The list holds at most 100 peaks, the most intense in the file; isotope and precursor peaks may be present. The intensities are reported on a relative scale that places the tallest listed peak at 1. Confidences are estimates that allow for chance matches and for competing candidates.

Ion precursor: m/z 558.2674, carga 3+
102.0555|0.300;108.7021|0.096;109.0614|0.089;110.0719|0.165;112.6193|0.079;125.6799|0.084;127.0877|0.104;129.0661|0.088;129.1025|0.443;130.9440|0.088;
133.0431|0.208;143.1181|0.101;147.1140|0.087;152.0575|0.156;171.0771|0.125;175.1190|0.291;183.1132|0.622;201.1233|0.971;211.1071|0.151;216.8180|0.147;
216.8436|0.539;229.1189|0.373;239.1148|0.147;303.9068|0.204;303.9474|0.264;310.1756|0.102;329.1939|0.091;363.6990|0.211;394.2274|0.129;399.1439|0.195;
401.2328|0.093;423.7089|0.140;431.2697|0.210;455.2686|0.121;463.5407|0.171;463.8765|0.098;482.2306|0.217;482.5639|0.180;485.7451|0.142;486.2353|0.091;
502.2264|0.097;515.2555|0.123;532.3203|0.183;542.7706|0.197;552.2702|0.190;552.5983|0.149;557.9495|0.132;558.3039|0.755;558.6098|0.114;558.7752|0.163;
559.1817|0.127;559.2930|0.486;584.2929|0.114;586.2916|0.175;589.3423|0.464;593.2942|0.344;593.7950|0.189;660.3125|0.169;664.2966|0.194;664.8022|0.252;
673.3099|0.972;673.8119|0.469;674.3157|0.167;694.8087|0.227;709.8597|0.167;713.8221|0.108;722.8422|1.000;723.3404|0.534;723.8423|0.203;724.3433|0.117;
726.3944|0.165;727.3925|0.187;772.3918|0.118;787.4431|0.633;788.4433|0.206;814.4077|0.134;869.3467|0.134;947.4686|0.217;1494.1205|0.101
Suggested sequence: EVVC(cam)THC(cam)PTGTAGKR 0.99
PTMs: carbamidomethylation on C4 and carbamidomethylation on C7
Chemical formula: C67H113N23O23S2
Calculated mass: 1671.7821 Da
Intensity explained: 55%
Bonds covered: 11 of 14
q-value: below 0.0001
From protein: Laminin subunit gamma-1 (Lamc1, P02468)
Species: Mus musculus
Residues the ladder does not order: P8-T9, A12-K14
Fragment matches: y1 (175.12), y4 (431.27), y5 (532.32), y6 (589.34), y8 (787.44), y8++ (394.23), y9 (947.47), y10++ (542.77), y11++ (593.29), y12++ (673.31), y13++ (722.84), y13+++ (482.23), y14+++ (515.26), b2 (229.12), y11-H2O++ (584.29), y12-NH3++ (664.80), b2-H2O (211.11), b3-H2O (310.18), a1 (102.06), a2 (201.12), p-H2O+++ (552.27), internal AG (129.07), internal TH (239.11), internal C(cam)TH (399.14), H immonium (110.07), C(cam) immonium (133.04), y13+++ iso1 (482.56), y11++ iso1 (593.80), y12++ iso1 (673.81), y12++ iso2 (674.32), y13++ iso1 (723.34), y13++ iso2 (723.84), y13++ iso3 (724.34), y8 iso1 (788.44)

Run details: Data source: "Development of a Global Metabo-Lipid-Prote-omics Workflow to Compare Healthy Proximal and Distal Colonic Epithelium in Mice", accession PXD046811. The sample analysed here came from Mus musculus. Experimental condition: genotype: wild type; health: healthy. Peptides were produced with trypsin as the protease. The measurements used Q Exactive HF-X as the mass spectrometer and HCD for fragmentation.